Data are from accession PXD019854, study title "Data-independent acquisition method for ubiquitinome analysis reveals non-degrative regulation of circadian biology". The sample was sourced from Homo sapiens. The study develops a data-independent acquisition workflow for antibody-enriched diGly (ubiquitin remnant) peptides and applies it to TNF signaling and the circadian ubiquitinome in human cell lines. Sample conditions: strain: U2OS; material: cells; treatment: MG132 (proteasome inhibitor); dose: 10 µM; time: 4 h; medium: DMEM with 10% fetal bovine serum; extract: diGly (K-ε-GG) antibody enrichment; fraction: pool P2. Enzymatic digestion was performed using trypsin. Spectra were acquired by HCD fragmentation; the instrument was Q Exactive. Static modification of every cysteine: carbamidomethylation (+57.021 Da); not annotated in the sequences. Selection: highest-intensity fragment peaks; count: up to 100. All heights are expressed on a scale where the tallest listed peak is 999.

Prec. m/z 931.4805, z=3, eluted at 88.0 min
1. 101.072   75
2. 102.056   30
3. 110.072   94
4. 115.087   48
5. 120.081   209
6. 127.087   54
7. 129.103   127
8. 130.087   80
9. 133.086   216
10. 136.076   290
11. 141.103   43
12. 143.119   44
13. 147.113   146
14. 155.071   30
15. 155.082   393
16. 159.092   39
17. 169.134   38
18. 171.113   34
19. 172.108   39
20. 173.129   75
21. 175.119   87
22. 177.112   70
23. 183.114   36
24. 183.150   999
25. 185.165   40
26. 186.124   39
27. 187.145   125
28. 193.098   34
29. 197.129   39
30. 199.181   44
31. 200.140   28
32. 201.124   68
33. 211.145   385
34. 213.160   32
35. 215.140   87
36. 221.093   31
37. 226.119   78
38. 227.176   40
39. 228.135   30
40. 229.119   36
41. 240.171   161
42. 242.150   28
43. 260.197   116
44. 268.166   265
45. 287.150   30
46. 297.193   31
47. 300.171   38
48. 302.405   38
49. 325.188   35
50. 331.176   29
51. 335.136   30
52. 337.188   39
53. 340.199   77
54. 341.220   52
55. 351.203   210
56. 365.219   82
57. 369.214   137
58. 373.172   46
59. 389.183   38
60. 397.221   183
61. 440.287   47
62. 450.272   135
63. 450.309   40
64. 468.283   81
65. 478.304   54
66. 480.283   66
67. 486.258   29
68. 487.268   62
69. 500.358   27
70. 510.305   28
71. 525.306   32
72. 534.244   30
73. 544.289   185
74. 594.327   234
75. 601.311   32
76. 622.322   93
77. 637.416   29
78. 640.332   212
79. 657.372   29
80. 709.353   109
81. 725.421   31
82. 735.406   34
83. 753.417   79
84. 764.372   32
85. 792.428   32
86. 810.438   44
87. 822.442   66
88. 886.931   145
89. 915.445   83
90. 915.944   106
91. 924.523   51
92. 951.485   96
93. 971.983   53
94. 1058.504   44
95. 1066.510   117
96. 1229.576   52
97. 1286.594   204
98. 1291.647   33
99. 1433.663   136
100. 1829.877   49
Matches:
1. PLPGITVGDIGPK[GG]FGYDEIDNGYLK | 98%
Molecular formula: C128H194N30O40
Precursor mass error: +4.6 ppm
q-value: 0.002
Protein: Peroxisomal acyl-coenzyme A oxidase 1 (ACOX1, Q15067)
Location: 217-241
Taxon: Homo sapiens
Measured neutral mass: 2791.420 Da
Matched peaks: 183.150 = a2, 155.082 = internal PG, 211.145 = b2, 136.076 = imm. Y, 268.166 = internal LPG, 594.327 = y5, 120.081 = imm. F, 1286.594 = y11, 544.289 = internal GPK[GG]F, 397.221 = internal GPK[GG], 147.113 = y1, 886.931 = y14^2+, 369.214 = internal PGIT, 1433.663 = y12, 129.103 = y1-H2O, 187.145 = internal IT-CO, 1066.510 = y9, 260.197 = y2, 709.353 = y6, 915.944 = y15^2+ M+1, 951.485 = y8, 215.140 = internal IT, 915.445 = y15^2+, 365.219 = b4, 468.283 = internal PGITV, 130.087 = y1-NH3, 340.199 = internal PK[GG], 173.129 = internal TV-CO, 201.124 = internal TV, 480.283 = y4, 822.442 = y7, 487.268 = internal PK[GG]F, 127.087 = internal PG-CO, 478.304 = b5, 971.983 = y16^2+, 1229.576 = y10, 1829.877 = y15, 373.172 = internal TVGD, 143.119 = internal GI-CO, 450.309 = a5, 197.129 = internal IT-H2O, 183.114 = internal TV-H2O, 229.119 = internal DI, 193.098 = internal GY-CO, 171.113 = internal GI, 1291.647 = y23^2+, 525.306 = internal PGITVG, 221.093 = internal GY, 335.136 = internal NGY, 102.056 = imm. E, 510.305 = internal IGPK[GG]